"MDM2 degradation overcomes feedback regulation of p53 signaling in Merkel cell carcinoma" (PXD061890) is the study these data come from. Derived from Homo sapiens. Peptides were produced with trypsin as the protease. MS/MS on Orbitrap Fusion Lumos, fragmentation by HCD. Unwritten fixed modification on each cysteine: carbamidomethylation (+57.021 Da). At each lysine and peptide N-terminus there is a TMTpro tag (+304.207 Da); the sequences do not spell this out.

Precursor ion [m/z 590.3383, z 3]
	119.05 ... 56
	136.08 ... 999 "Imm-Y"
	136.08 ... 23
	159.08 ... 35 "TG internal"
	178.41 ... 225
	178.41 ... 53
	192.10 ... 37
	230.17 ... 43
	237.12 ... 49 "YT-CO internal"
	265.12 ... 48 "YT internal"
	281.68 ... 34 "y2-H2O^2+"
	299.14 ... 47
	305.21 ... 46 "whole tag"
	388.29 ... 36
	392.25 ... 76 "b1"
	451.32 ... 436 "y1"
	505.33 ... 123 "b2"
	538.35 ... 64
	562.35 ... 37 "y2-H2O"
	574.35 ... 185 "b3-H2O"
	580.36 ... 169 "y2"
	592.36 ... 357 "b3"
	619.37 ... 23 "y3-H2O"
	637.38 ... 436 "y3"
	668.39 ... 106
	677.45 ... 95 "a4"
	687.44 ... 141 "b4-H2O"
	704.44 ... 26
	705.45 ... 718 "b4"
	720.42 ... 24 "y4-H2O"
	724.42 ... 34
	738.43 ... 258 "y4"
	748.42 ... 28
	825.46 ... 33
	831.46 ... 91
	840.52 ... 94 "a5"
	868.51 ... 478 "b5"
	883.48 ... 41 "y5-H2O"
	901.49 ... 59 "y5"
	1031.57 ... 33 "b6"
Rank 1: SISLYYTGEK
Est. probability: 99%
Alternatives: nothing close
PTMs: only the fixed ones | Chemical formula: C69[13C]14H131N13[15N]4O24 | Calculated mass: 1767.9904 Da | Protein match: Nucleolin (NCL, P19338) | Protein positions: 458-467 | Species: Homo sapiens